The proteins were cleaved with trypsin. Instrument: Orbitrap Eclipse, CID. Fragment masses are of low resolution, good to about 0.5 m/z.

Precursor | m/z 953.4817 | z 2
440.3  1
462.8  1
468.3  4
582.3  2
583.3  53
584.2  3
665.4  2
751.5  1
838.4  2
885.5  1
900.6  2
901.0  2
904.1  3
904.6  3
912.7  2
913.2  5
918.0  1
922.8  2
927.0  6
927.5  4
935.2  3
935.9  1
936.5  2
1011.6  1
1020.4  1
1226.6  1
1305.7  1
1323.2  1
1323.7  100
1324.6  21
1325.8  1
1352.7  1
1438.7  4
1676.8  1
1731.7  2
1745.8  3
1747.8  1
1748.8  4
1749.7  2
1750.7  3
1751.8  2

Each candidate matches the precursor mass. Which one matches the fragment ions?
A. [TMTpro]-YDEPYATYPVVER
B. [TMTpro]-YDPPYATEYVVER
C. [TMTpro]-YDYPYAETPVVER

Select B ([TMTpro]-YDPPYATEYVVER).

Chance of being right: 99%
Fragment ions:
- 665.4: y5+
- 1323.7: y11+
- 1438.7: y12+
- 468.3: b1+
- 583.3: b2+
- 1011.6: b6+
- 1305.7: y11-H2O+
- 440.3: a1+
- 584.2: b2+ isotope
- 1324.6: y11+ isotope